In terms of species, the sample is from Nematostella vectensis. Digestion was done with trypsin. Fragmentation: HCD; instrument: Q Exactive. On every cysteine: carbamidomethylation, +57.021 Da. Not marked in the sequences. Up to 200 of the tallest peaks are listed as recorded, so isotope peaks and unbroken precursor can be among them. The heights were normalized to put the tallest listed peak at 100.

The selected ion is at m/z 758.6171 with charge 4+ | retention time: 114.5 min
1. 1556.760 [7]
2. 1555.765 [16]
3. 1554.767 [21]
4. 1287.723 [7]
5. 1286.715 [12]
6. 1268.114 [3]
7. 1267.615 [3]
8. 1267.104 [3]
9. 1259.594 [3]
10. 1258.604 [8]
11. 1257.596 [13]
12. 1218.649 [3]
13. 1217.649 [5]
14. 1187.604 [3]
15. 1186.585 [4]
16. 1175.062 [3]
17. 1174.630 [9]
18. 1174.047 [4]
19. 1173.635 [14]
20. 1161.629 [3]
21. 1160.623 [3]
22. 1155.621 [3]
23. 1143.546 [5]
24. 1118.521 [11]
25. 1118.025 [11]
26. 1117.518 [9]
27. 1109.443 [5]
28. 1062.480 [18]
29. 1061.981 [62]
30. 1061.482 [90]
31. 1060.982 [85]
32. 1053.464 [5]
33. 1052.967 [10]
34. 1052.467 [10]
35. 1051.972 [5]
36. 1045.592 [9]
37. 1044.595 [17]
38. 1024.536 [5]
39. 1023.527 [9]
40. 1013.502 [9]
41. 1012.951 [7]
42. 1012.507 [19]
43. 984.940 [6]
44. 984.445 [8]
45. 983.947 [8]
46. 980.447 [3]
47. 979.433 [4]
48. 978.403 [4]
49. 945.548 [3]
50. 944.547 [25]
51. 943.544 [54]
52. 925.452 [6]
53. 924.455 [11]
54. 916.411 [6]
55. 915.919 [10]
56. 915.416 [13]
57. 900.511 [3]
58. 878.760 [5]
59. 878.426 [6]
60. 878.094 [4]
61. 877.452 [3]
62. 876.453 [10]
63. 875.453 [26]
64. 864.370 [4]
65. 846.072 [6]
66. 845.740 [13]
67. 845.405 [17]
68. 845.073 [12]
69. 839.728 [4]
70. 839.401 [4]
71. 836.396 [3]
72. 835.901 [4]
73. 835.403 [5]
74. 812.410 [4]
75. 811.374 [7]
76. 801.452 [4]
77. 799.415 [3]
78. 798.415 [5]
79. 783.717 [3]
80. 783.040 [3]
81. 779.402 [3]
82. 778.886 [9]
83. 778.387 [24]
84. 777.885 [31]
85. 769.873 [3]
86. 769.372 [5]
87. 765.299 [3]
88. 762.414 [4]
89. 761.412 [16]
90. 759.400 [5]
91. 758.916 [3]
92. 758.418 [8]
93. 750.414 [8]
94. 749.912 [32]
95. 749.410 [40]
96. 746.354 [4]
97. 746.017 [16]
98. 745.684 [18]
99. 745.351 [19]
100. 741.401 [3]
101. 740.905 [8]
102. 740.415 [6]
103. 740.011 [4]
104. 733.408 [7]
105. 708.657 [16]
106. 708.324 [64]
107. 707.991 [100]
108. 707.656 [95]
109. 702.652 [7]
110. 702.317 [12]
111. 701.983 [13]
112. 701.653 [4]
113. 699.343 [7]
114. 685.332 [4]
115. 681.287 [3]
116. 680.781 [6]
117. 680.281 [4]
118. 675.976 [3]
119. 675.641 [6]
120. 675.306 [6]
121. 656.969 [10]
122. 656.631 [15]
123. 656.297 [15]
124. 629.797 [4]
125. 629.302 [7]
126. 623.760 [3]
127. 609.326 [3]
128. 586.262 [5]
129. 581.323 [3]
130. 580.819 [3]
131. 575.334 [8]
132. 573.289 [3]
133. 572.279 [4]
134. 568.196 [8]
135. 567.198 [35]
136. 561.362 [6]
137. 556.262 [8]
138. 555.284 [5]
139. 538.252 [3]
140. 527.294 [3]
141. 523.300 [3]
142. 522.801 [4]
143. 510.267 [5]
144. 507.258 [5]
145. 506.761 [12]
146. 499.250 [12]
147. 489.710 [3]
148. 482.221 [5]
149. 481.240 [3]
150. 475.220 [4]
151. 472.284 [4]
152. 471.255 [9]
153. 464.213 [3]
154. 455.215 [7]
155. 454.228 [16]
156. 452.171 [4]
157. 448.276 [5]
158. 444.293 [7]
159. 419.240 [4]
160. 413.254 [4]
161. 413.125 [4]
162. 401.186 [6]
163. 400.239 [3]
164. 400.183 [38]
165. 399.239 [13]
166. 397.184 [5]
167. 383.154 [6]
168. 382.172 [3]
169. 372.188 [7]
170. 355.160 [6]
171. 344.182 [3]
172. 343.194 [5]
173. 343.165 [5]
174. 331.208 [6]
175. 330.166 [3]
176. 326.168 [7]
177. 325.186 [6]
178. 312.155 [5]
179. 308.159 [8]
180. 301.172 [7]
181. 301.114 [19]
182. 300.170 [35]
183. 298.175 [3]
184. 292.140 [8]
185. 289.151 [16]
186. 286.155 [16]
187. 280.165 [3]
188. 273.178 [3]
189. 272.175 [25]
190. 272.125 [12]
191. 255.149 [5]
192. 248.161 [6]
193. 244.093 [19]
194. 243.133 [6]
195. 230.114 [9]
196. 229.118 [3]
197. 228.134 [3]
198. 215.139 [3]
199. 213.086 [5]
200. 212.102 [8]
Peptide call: VGDQVWLIPGHCDPTVNMHNWMLGVR (prob. 99%)
Formula: C134H203N39O36S3
Calculated monoisotopic mass: 3030.4415 Da
Precursor error: -0.7 ppm
Share of listed intensity explained: 68%
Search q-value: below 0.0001
Protein match: D-serine dehydratase-like domain-containing protein (NEMVEDRAFT_v1g216488, A7SRW6)
Protein positions: 247-272
Protein's organism: Nematostella vectensis
Order not fixed by the main ion series: V1-D3, P14-V16, G24-R26
Fragment assignments: 213.086 (int(DP)) | 228.134 (int(QV)) | 244.093 (int(DQ)) | 272.125 (b3) | 272.175 (int(WL-28)) | 273.178 (int(WL-28) iso1) | 280.165 (int(PTV-18)) | 286.155 (int(VW)) | 292.140 (int(PGH)) | 298.175 (int(PTV)) | 300.170 (int(WL)) | 301.114 (int(GDQ)) | 301.172 (int(WL) iso1) | 331.208 (y3) | 372.188 (a4) | 382.172 (b4-18) | 383.154 (b4-17) | 399.239 (int(VWL)) | 400.183 (b4) | 400.239 (int(VWL) iso1) | 401.186 (b4 iso1) | 413.125 (int(HCD)) | 413.254 (int(WLI)) | 444.293 (y4) | 452.171 (int(PGHC)) | 471.255 (a5) | 481.240 (b5-18) | 482.221 (b5-17) | 499.250 (b5) | 506.761 (y8(2+)) | 507.258 (y8(2+) iso1) | 527.294 (int(QVWL)) | 567.198 (int(PGHCD)) | 568.196 (int(PGHCD) iso1) | 572.279 (y9(2+)) | 575.334 (y5) | 629.302 (y10(2+)) | 656.297 (y16(3+)) | 656.631 (y16(3+) iso1) | 656.969 (y16(3+) iso2) | 675.306 (y17(3+)) | 675.641 (y17(3+) iso1) | 675.976 (y17(3+) iso2) | 685.332 (b6) | 707.656 (y18(3+)) | 707.991 (y18(3+) iso1) | 708.324 (y18(3+) iso2) | 708.657 (y18(3+) iso3) | 745.351 (y19(3+)) | 745.684 (y19(3+) iso1) | 746.017 (y19(3+) iso2) | 746.354 (y19(3+) iso3) | 761.412 (y6) | 762.414 (y6 iso1) | 769.372 (y13-17(2+)) | 769.873 (y13-17(2+) iso1) | 777.885 (y13(2+)) | 778.387 (y13(2+) iso1) | 778.886 (y13(2+) iso2) | 783.040 (y20(3+)) | 798.415 (b7) | 799.415 (b7 iso1) | 835.403 (y14(2+)) | 835.901 (y14(2+) iso1) | 836.396 (y14(2+) iso2) | 845.073 (y21(3+)) | 845.405 (y21(3+) iso1) | 845.740 (y21(3+) iso2) | 846.072 (y21(3+) iso3) | 875.453 (y7) | 876.453 (y7 iso1) | 877.452 (y7 iso2) | 878.094 (y22(3+)) | 878.426 (y22(3+) iso1) | 878.760 (y22(3+) iso2) | 915.416 (y15(2+)) | 915.919 (y15(2+) iso1) | 983.947 (y16(2+)) | 984.445 (y16(2+) iso1) | 984.940 (y16(2+) iso2) | 1012.507 (y8) | 1013.502 (y8 iso1) | 1051.972 (y18-18(2+)) | 1052.467 (y18-17(2+)) | 1052.967 (y18-17(2+) iso1) | 1053.464 (y18-17(2+) iso2) | 1060.982 (y18(2+)) | 1061.482 (y18(2+) iso1) | 1061.981 (y18(2+) iso2) | 1062.480 (y18(2+) iso3) | 1117.518 (y19(2+)) | 1118.025 (y19(2+) iso1) | 1118.521 (y19(2+) iso2) | 1143.546 (y9) | 1257.596 (y10) | 1258.604 (y10 iso1) | 1267.104 (y21(2+)) | 1267.615 (y21(2+) iso1) | 1268.114 (y21(2+) iso2) | 1554.767 (y13) | 1555.765 (y13 iso1) | 1556.760 (y13 iso2)